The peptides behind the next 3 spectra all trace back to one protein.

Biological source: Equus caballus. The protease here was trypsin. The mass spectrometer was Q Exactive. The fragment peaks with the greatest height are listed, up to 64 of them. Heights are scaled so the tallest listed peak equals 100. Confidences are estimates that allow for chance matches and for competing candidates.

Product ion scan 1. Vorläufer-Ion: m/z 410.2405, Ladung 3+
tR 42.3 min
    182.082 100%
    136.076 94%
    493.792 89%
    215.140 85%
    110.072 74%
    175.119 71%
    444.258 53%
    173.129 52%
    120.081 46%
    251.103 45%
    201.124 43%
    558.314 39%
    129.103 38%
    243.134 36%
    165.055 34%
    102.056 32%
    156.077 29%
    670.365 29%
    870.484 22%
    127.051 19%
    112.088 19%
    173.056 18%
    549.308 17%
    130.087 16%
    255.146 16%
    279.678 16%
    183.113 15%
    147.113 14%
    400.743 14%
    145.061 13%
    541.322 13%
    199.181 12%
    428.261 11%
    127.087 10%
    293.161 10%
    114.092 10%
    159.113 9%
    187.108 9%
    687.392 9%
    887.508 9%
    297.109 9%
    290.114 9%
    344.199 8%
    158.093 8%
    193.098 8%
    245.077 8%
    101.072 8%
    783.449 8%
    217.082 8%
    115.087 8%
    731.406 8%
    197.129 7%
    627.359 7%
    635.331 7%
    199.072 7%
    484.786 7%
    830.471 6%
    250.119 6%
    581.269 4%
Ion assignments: imm(E) at 102.06, imm(R-17) at 112.09, y1-17 at 158.09, y1 at 175.12, a2 at 215.14, b2 at 243.13, y4^2 at 279.68, y5^2 at 344.20, y6^2 at 400.74, y7^2 at 444.26, y8-18^2 at 484.79, y8^2 at 493.79, y4-17 at 541.32, y9-18^2 at 549.31, y9^2 at 558.31, y5-17 at 670.37, y5 at 687.39, y6-17 at 783.45, y7-17 at 870.48, y7 at 887.51
Putative IDs:
* LEVSIENLRR	0.99

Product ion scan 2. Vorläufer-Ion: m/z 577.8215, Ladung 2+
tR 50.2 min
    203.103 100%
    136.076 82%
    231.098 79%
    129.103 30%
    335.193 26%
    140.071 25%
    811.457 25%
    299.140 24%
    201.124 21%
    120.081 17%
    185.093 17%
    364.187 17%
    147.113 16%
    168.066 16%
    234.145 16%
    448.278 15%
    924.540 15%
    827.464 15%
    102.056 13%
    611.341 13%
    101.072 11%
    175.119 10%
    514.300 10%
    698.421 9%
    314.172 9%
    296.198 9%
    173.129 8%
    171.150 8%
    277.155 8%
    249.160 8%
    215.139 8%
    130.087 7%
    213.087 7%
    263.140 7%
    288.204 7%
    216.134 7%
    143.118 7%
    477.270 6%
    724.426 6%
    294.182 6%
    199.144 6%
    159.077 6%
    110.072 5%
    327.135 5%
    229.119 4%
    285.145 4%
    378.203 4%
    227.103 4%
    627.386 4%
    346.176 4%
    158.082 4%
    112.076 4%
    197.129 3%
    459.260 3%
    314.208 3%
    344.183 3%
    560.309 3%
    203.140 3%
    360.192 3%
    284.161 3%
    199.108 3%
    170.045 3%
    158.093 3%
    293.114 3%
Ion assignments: imm(E) at 102.06, y1-18 at 129.10, y1-17 at 130.09, imm(Y) at 136.08, y1 at 147.11, int(IS-28) at 173.13, int(LT-18) at 197.13, int(IS) at 201.12, a2 at 203.10, b2-18 at 213.09, int(LT) at 215.14, y2-18 at 216.13, b2 at 231.10, y2 at 234.15, int(LY-28) at 249.16, int(LY) at 277.16, int(ISL-18) at 296.20, int(ISL) at 314.21, y3 at 335.19, b3 at 344.18, int(SLY-18) at 346.18, int(YLT-18) at 360.19, int(SLY) at 364.19, int(YLT) at 378.20, y4 at 448.28, int(ISLY) at 477.27, y5 at 611.34, y6 at 724.43, y7 at 811.46, y8 at 924.54
Putative IDs:
* TEISLYLTSK	0.99

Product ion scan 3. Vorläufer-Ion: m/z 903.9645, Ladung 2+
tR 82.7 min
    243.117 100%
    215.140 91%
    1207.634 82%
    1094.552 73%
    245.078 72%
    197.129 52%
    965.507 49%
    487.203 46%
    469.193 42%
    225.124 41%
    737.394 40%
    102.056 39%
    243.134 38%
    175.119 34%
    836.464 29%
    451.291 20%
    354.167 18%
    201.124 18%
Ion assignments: a1 at 102.06, y1 at 175.12, int(VT) at 201.12, a2 at 215.14, b2-18 at 225.12, b2 at 243.13, int(ED) at 245.08, b3-18 at 354.17, b4-18 at 469.19, b4 at 487.20, y6 at 737.39, y7 at 836.46, y8 at 965.51, y9 at 1094.55, y10 at 1207.63
Putative IDs:
* EIEDIIEEVTANYIR	0.99

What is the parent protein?
IQ motif containing GTPase activating protein 2 (IQGAP2, F6V6L8).